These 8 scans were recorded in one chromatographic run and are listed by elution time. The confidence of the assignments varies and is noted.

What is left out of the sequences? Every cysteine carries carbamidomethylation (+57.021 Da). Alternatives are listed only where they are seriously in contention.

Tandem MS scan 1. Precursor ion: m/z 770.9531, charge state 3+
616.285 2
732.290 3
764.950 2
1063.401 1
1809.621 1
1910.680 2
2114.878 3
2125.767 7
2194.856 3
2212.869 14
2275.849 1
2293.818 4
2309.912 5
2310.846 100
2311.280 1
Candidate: ERDTS[+79.9663]PDKGELVS[+79.9663]DEEEDT
Confidence in the match: 0.30
Also possible: ERDTS[+79.9663]PDKGELVSDEEEDT[+79.9663] (0.15); ERDT[+79.9663]S[+79.9663]PDKGELVSDEEEDT (0.10); another sequence or form (0.45)
Fragment annotation for the leading candidate: p at 2310.85, y16 at 1910.68, p-H2O 3+ at 764.95, y15 at 1809.62

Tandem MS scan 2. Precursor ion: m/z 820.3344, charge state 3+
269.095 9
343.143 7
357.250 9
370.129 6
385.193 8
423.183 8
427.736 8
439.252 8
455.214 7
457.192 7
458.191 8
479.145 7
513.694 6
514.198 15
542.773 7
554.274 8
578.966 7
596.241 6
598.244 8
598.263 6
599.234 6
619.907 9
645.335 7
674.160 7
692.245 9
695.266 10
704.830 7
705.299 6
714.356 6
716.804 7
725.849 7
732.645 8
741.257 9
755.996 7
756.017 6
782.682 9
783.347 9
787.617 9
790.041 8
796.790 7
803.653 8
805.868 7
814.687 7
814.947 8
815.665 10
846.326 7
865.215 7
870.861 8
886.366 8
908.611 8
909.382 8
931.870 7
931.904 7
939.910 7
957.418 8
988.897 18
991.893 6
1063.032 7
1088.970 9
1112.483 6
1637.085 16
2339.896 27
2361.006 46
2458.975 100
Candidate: [-17.0265]-QEEIDES[+79.9663]DDDLDDKPS[+79.9663]PIKK
Confidence in the match: 0.90
Modified residues: cyclisation to pyroglutamate on the N-terminus, phosphorylation on S7 and phosphorylation on S16
Monoisotopic mass: 2457.9714 Da
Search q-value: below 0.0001
Fragment annotation: y16 2+ at 988.90, y13 2+ at 783.35, b5 at 598.24, y7 2+ at 439.25, y9 2+ at 554.27, y16-H3PO4 2+ at 939.91, y12 2+ at 725.85, b3 at 370.13

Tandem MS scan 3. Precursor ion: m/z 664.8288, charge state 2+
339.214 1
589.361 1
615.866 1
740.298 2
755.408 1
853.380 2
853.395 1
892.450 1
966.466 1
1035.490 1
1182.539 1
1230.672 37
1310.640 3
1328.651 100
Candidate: RIS[+79.9663]TSDILSEK
Confidence in the match: 0.80
Also possible: RISTS[+79.9663]DILSEK (0.05); another sequence or form (0.15)
Fragment annotation for the leading candidate: p at 1328.65, b7 at 853.38, b6 at 740.30, b9-H2O at 1035.49, b7-H3PO4 at 755.41, y5 at 589.36, b8 at 966.47, b3-H3PO4 at 339.21, b10 at 1182.54

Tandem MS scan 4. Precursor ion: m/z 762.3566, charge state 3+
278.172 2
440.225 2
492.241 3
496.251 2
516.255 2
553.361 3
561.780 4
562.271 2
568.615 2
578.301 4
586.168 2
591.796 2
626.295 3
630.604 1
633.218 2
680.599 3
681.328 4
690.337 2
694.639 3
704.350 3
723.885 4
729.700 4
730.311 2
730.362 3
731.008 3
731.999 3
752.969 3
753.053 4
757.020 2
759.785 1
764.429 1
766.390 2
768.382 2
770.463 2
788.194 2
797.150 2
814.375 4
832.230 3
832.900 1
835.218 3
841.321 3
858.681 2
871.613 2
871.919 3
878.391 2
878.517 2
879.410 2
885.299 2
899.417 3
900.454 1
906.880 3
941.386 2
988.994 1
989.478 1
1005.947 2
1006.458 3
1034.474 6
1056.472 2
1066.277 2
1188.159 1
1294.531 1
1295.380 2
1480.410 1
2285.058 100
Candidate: RRTST[+79.9663]PVIMEGVQEETDTR
Confidence in the match: 0.50
Also possible: RRTS[+79.9663]TPVIMEGVQEETDTR (0.25); RRT[+79.9663]STPVIMEGVQEETDTR (0.10)
Fragment annotation for the leading candidate: p at 2285.06, y9 at 1034.47, p-H3PO4 3+ at 729.70, b9 2+ at 561.78, b12 2+ at 704.35, y4 at 492.24, b10 2+ at 626.30, b13 2+ at 768.38, b8 2+ at 496.25, y18-NH3 2+ at 1056.47, y7 at 878.39, b14 2+ at 832.90

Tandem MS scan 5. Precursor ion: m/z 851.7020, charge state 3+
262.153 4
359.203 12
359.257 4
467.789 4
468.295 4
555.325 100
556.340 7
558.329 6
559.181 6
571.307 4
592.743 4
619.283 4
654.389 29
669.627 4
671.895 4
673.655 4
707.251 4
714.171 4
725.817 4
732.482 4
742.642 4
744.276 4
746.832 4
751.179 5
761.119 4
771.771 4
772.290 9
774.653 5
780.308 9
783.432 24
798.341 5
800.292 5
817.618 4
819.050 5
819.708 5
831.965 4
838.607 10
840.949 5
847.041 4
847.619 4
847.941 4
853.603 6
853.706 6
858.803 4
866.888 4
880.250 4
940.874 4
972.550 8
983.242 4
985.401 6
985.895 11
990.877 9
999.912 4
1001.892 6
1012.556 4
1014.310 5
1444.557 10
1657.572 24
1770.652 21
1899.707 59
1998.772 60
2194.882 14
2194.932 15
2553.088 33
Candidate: VADAKGDSES[+79.9663]EEDEDLEVPVPSR
Confidence in the match: 0.50
Also possible: VADAKGDS[+79.9663]ESEEDEDLEVPVPSR (0.40)
Fragment annotation for the leading candidate: y5 at 555.33, b18 at 1998.77, b17 at 1899.71, p at 2553.09, y6 at 654.39, b15 at 1657.57, y7 at 783.43, b16 at 1770.65, b20 at 2194.88, y3 at 359.20, b14-H3PO4 at 1444.56, b15-H3PO4 2+ at 780.31, b18-H2O 2+ at 990.88, p-H3PO4 3+ at 819.05, b13 2+ at 707.25, b14 2+ at 771.77, y2 at 262.15

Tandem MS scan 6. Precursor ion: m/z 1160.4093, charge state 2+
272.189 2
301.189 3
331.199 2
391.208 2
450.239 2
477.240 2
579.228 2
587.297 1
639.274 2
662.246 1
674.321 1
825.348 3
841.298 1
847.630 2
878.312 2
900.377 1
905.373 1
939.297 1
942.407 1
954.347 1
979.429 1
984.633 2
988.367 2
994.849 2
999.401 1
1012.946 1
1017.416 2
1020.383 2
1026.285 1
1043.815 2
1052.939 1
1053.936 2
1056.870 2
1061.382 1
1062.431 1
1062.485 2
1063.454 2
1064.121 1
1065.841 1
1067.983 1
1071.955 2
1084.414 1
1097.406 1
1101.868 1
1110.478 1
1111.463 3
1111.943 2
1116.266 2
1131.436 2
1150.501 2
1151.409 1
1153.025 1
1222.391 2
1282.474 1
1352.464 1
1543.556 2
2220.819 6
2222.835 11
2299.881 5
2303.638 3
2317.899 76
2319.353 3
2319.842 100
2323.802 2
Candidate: GMGDTYSEVS[+79.9663]ENS[+79.9663]ESWEPR
Confidence in the match: 0.60
Also possible: GMGDTYSEVS[+79.9663]ENSES[+79.9663]WEPR (0.10); GMGDT[+79.9663]YSEVSENS[+79.9663]ESWEPR (0.05); another sequence or form (0.25)
Fragment annotation for the leading candidate: p-H2O 2+ at 1151.41, y5 at 674.32, y10-H3PO4 at 1282.47, b8 at 841.30, y8 at 1084.41, y4 at 587.30

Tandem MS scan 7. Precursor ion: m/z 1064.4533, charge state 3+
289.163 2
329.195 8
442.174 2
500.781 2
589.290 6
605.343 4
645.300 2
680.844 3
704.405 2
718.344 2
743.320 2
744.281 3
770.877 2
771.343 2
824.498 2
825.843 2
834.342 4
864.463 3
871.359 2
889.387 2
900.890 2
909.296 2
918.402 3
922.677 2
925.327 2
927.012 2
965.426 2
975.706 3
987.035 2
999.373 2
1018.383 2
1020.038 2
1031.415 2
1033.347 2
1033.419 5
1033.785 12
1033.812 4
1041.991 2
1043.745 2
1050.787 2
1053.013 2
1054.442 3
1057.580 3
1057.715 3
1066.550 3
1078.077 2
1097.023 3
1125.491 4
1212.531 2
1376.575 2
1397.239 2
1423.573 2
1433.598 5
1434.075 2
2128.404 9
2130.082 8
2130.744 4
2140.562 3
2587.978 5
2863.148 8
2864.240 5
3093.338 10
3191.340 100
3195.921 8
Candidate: RTCETGEPMEAESGDTSS[+79.9663]EGPAQVYLPGR
Confidence in the match: 0.25
Also possible: RTCETGEPMEAESGDTS[+79.9663]SEGPAQVYLPGR (0.25); RTCETGEPMEAESGDT[+79.9663]SSEGPAQVYLPGR (0.20); RTCETGEPMEAES[+79.9663]GDTSSEGPAQVYLPGR (0.20)
Fragment annotation for the leading candidate: p at 3191.34, b26 at 2863.15, y3 at 329.20, y5 at 605.34, b7 at 834.34, y10 at 1057.58, y17 2+ at 900.89, y18 2+ at 965.43, b26-NH3 2+ at 1423.57, y14 2+ at 771.34, y9 2+ at 500.78, y6 at 704.41

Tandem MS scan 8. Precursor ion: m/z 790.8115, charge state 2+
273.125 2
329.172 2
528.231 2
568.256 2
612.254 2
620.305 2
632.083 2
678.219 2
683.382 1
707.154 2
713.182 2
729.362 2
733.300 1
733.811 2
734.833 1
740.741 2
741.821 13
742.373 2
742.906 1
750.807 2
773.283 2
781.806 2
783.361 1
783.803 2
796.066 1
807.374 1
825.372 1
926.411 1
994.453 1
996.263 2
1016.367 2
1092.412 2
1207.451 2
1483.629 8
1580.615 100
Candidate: KMNDS[+79.9663]LEDMFDR
Confidence in the match: 0.90
Modified residues: phosphorylation on S5
Monoisotopic mass: 1579.6048 Da
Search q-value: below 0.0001
Fragment annotation: p at 1580.62, p-H3PO4 2+ at 741.82, y4 at 568.26, y8 at 1092.41, y2-NH3 at 273.13, p-H2O 2+ at 781.81, y9 at 1207.45, y10-H3PO4 2+ at 612.25

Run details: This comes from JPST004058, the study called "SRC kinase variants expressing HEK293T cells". The analysed material came from Homo sapiens. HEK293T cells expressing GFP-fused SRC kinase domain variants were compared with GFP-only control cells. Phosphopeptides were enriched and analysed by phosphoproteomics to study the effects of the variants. The sample: strain: HEK293T; material: cell lysate; extract: TiO2 phosphopeptide enrichment; genotype: GFP only (control). The digest was prepared with trypsin.